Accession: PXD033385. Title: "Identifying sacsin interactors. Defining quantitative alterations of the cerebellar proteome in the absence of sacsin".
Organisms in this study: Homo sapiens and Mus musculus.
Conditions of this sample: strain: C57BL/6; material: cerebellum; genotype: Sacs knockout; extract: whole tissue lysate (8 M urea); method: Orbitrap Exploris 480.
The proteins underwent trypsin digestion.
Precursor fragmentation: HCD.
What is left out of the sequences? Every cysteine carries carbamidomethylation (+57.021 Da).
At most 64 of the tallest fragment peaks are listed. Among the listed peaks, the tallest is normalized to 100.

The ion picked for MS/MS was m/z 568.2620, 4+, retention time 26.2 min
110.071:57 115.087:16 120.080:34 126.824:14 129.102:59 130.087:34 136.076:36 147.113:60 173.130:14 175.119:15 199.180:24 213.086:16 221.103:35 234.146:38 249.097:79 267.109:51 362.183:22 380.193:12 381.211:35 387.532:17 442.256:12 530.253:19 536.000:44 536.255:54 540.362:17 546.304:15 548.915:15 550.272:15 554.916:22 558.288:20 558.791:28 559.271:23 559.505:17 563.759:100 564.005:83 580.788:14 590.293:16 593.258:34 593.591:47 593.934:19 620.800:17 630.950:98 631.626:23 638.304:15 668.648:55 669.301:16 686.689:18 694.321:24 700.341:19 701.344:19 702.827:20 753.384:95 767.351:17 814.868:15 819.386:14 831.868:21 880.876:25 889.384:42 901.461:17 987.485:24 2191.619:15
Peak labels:
- y1, 175.119
- y9²⁺, 580.788
- y9³⁺, 387.532
- y10²⁺, 638.304
- y11²⁺, 702.827
- y12²⁺, 767.351
- y13²⁺, 831.868
- y13³⁺, 554.916
- y14²⁺, 889.384
- y14³⁺, 593.258
- y15³⁺, 630.950
- y16³⁺, 668.648
- y17⁴⁺, 536.000
- b2, 267.109
- b3, 380.193
- y11-NH3²⁺, 694.321
- y14-NH3²⁺, 880.876
- b2-H2O, 249.097
- b3-H2O, 362.183
- b5-H2O, 590.293
- prec-H2O⁴⁺, 563.759
- prec-NH3⁴⁺, 564.005
- imm H, 110.071
- y17⁴⁺ iso1, 536.255
- y14³⁺ iso1, 593.591
Candidates:
- EHLLDEEEDEEEARRQSR, very high
Modified residues: none
Cleavages seen: 10 of 17
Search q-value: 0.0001
Protein match: WD repeat-containing protein 7 (Wdr7, Q920I9)
Protein positions: 756-773